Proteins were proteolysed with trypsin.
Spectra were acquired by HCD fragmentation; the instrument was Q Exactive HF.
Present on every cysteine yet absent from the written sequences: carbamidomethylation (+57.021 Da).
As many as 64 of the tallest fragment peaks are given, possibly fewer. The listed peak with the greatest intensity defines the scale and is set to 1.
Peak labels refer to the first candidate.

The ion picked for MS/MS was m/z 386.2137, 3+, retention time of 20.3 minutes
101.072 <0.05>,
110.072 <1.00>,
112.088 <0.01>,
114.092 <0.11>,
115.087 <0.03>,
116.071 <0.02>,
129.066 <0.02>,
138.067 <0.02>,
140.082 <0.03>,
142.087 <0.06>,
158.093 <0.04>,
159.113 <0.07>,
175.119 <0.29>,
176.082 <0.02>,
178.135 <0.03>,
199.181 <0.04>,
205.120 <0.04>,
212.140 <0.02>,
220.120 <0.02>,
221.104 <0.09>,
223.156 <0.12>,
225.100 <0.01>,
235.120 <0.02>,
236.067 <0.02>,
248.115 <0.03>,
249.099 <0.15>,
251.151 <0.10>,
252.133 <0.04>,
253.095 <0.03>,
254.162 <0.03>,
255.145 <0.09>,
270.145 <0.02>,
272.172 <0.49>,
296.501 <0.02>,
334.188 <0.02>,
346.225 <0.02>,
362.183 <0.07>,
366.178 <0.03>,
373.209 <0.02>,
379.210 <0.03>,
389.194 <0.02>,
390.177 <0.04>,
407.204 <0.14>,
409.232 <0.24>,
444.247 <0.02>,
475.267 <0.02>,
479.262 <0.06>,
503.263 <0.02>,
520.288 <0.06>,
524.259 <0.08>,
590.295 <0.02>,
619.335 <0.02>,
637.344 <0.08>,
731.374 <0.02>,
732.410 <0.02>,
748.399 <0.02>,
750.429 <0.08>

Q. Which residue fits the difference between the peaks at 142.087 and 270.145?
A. Gap 128.058: glutamine (Q), residue mass 128.059.

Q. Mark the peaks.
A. 101.072 imm Q, 110.072 imm H, 112.088 imm R-NH3, 114.092 a1, 142.087 b1, 158.093 y1-NH3, 175.119 y1, 205.120 y3^2, 223.156 int. HL-CO, 225.100 int. DH-CO, 235.120 int. HP, 251.151 int. HL, 252.133 b2-H2O, 253.095 int. DH, 254.162 y2-H2O, 255.145 y2-NH3, 270.145 b2, 272.172 y2, 296.501 y7^3, 366.178 int. LDH, 379.210 a3, 389.194 b3-H2O, 390.177 b3-NH3, 407.204 b3, 409.232 y3, 444.247 y7^2, 479.262 int. HLLD, 503.263 b4-NH3, 520.288 b4, 524.259 y4, 619.335 y5-H2O, 637.344 y5, 731.374 b6-NH3, 732.410 y6-H2O, 748.399 b6, 750.429 y6

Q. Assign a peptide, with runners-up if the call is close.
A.
- (+27.99)-LQHLLDHPR	85%